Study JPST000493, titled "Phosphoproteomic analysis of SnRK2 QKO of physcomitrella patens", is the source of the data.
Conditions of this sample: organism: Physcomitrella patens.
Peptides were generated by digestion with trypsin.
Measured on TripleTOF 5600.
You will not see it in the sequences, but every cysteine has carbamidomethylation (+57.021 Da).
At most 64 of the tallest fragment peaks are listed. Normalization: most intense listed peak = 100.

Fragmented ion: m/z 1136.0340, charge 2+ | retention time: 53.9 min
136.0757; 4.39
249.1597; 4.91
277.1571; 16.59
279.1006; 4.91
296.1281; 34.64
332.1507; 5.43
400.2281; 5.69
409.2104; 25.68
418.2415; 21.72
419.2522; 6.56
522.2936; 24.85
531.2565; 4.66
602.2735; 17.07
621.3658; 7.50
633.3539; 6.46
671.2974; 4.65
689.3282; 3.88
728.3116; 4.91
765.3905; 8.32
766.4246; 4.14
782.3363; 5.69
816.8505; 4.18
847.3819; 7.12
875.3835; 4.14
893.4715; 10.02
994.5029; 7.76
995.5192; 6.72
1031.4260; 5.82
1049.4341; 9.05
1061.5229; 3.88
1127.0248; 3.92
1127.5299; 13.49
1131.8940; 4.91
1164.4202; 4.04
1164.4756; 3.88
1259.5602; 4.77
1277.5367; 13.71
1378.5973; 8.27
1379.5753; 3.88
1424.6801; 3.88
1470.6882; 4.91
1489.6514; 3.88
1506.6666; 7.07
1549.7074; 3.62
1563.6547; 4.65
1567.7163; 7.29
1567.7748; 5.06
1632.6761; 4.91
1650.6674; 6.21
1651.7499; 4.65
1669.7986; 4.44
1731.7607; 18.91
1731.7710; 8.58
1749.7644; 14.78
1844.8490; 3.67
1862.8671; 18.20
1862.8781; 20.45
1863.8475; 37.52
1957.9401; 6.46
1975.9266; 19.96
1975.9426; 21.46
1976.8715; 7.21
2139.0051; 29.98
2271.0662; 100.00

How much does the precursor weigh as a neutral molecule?
Multiplying (m/z − 1.00728) by 2 gives a neutral mass of 2270.053 Da.

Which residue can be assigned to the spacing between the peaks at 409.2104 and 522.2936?
The residue mass of leucine or isoleucine (L/I) is 113.0841, which matches the gap of 113.0832.

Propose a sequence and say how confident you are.
1. TETAQASGTDSDLTQGSVILYN - 99%

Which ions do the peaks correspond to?
296.1281: y2
409.2104: y3
522.2936: y4
621.3658: y5
893.4715: y8
994.5029: y9
1424.6801: y13
1669.7986: y16
332.1507: b3
602.2735: b6
847.3819: b9
1049.4341: b11
1164.4756: b12
1277.5367: b13
1378.5973: b14
1506.6666: b15
1563.6547: b16
1749.7644: b18
1862.8671: b19
1975.9426: b20
2139.0051: b21
279.1006: y2-NH3
1651.7499: y16-H2O
671.2974: b7-H2O
728.3116: b8-H2O
1031.4260: b11-H2O
1259.5602: b13-H2O
1489.6514: b15-NH3
1632.6761: b17-H2O
1731.7710: b18-H2O
1844.8490: b19-H2O
1957.9401: b20-H2O
1127.0248: p-H2O²⁺
1127.5299: p-NH3²⁺
2271.0662: p
249.1597: internal LY-CO
277.1571: internal LY
136.0757: Imm-Y

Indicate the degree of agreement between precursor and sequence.
theoretical_mz=1136.0348; error=-0.7 ppm.

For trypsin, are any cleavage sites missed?
The peptide contains none.